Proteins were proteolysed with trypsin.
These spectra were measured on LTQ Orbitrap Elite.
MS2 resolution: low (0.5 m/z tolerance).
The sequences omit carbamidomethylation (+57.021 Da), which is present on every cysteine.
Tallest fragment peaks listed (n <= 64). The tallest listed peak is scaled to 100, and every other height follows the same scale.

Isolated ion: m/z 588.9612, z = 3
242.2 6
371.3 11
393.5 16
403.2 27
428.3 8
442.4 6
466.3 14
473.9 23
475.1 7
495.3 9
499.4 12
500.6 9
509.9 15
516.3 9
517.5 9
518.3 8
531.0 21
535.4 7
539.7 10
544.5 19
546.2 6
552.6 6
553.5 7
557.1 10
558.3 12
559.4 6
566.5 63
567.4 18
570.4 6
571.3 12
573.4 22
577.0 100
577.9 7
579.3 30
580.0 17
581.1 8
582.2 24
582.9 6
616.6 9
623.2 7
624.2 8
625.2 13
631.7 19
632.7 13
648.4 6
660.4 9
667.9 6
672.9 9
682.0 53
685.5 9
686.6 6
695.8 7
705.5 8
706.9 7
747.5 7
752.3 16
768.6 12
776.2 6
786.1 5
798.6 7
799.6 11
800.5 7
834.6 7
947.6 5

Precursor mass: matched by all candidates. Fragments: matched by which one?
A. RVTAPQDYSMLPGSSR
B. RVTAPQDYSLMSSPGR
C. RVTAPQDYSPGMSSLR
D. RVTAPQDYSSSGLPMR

Answer D: RVTAPQDYSSSGLPMR.

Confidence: 99%
What each peak is: y3 403.2; y4 516.3; y5 573.4; y6 660.4; y7 747.5; y8 834.6; y10 2+ 557.1; b4 428.3; b7 768.6; b8 2+ 466.3; b9 2+ 509.9; b10 2+ 553.5; b13 2+ 682.0; b10-H2O 2+ 544.5; b12-H2O 2+ 616.6; b13-H2O 2+ 672.9; y9 2+ or y4-NH3 499.4